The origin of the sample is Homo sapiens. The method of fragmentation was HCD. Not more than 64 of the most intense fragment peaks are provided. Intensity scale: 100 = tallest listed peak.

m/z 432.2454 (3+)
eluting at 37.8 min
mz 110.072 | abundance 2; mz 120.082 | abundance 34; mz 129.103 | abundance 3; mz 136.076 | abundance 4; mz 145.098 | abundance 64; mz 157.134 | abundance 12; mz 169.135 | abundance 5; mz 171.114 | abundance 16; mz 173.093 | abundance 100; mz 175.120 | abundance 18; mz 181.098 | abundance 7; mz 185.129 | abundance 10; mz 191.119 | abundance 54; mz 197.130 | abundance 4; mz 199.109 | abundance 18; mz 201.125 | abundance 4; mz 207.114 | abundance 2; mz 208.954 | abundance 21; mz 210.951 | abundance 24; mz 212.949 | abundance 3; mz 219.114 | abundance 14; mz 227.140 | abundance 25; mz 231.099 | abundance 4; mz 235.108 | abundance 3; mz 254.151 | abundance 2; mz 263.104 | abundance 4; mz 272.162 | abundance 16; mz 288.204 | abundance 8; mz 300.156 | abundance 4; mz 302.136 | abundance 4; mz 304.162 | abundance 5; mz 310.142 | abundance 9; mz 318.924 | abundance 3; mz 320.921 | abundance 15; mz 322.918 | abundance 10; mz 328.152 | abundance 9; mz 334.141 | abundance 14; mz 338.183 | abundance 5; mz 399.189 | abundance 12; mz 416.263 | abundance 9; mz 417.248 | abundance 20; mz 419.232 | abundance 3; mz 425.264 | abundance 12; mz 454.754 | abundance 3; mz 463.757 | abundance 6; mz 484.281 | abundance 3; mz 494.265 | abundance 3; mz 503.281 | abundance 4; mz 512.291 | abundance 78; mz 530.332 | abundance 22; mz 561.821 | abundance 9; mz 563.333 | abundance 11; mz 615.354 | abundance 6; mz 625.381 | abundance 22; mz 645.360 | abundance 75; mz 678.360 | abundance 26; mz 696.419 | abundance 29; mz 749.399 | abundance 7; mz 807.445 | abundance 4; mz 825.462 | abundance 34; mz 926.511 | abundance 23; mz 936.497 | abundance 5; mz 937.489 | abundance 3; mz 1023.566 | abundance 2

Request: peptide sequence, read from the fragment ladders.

The precursor's neutral mass is 1293.714 Da, given m/z 432.2454 and charge 3+.

y ladder (C-terminus first), start = water + proton (19.018):
y1 175.120: +156.102 = R
y2 288.204: +113.084 = L/I
y3 425.264: +137.060 = H
y5 625.381: +200.117 = a mass that would fit L/I + S, or T + V
y6 696.419: +71.038 = A
y7 825.462: +129.043 = E
y8 926.511: +101.049 = T
y9 1023.566: +97.055 = P
Step from the final y ion to the whole peptide (MH+): 271.16 = an unassigned stretch

b fragments, read from the N-terminus, starting with one proton (1.007):
b2 173.093: +172.086 = a mass that would fit A + T
b3 272.162: +99.069 = V

Together the steps give [gap 172.086]VPTEA[gap 200.117]HLR, with each open stretch written as its mass. Any L could be I.

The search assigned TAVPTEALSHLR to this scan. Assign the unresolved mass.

172.086 = TA (calculated 172.085)
200.117 = LS (calculated 200.116)
The whole peptide comes to 1293.704 Da, against 1293.714 measured.

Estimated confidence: 0.99
Peak assignments: 110.072 = imm. H; 145.098 = a2+; 157.134 = int AL-CO; 169.135 = int VP-CO; 171.114 = int AV; 173.093 = b2+; 175.120 = y1+; 181.098 = int PT-H2O; 185.129 = int AL; 197.130 = int VP; 199.109 = int PT; 201.125 = int LS; 231.099 = int TE; 254.151 = b3-H2O+; 272.162 = b3+; 288.204 = y2+; 302.136 = int TEA; 310.142 = int PTE-H2O; 328.152 = int PTE; 338.183 = int LSH; 399.189 = int PTEA; 425.264 = y3+; 454.754 = y8-H2O++; 463.757 = y8++; 503.281 = y9-H2O++; 561.821 = y10++; 625.381 = y5+; 696.419 = y6+; 807.445 = y7-H2O+; 825.462 = y7+; 926.511 = y8+; 1023.566 = y9+